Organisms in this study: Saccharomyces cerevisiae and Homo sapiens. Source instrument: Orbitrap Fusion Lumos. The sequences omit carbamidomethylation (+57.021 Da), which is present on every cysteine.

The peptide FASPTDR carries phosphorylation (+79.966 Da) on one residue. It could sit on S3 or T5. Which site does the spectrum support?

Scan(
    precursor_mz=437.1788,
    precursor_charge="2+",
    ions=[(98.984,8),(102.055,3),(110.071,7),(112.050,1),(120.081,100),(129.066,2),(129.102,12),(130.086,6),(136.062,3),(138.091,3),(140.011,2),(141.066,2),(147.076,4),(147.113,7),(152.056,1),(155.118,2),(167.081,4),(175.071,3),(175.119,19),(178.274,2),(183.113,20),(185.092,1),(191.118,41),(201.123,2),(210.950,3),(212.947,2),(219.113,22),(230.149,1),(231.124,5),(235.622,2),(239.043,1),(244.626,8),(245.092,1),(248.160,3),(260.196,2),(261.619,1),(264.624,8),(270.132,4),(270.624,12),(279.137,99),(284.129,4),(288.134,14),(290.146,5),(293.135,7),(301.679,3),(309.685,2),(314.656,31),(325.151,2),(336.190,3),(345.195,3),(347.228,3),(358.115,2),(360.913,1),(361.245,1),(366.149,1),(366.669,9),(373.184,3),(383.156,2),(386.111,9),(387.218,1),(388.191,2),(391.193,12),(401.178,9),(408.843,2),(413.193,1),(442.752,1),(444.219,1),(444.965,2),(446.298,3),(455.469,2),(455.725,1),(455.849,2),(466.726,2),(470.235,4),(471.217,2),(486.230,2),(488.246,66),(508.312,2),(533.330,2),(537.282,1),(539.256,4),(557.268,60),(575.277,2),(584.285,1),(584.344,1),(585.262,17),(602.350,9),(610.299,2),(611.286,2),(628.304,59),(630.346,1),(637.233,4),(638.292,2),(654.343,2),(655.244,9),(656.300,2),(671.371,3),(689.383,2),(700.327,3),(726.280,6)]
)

On the basis of b3 at 386.111, y3 at 391.193 and y4 at 488.246, the site that fits is S3, not T5. FAS(+79.97)PTDR, with S3 as the site.

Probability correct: 0.99
What each peak is: 175.12 = y1, 290.15 = y2, 391.19 = y3, 488.25 = y4, 244.63 = y4²⁺, 655.24 = y5, 726.28 = y6, 219.11 = b2, 386.11 = b3, 373.18 = y3-H2O, 470.24 = y4-H2O, 471.22 = y4-NH3, 235.62 = y4-H2O²⁺, 557.27 = y5-H3PO4, 637.23 = y5-H2O, 279.14 = y5-H3PO4²⁺, 628.30 = y6-H3PO4, 314.66 = y6-H3PO4²⁺, 288.13 = b3-H3PO4, 486.23 = b5-H3PO4, 191.12 = a2, 358.12 = a3, 388.19 = precursor-H3PO4²⁺, 239.04 = int AS(+79.97), 120.08 = imm F